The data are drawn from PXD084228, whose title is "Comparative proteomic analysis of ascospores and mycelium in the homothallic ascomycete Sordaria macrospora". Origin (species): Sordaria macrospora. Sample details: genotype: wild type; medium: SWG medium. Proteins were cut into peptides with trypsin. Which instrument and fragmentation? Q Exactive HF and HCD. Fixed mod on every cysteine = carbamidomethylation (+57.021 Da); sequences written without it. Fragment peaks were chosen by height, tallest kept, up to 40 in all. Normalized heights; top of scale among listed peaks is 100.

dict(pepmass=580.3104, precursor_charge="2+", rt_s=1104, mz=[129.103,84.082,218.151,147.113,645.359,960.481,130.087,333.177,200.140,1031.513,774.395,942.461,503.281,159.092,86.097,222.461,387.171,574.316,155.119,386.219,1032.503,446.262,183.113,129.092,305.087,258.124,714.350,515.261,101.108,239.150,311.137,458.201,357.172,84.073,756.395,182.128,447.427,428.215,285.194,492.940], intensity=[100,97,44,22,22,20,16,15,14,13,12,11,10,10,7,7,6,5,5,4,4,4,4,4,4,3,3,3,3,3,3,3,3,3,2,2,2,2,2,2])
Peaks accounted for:
129.103,y1-18
84.082,immonium K-17
218.151,y2
147.113,y1
645.359,y7
960.481,y9
130.087,y1-17
333.177,y3
200.140,b2
1031.513,y10
774.395,y8
942.461,b9
503.281,y5
159.092,immonium W
86.097,immonium L/I
574.316,y6
386.219,b3
446.262,y4
183.113,b2-17
258.124,internal AW
714.350,b7
515.261,b4
101.108,a1
458.201,internal AWEA
756.395,y8-18
182.128,b2-18
First choice: KAWEAAGIDAK (confidence 0.99)
PTMs: none | Error: +2.5 ppm | Intensity explained: 90% | Cleavages seen: 10 of 10 | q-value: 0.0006 | Protein's organism: Sordaria macrospora | Neutral mass: 1158.606 Da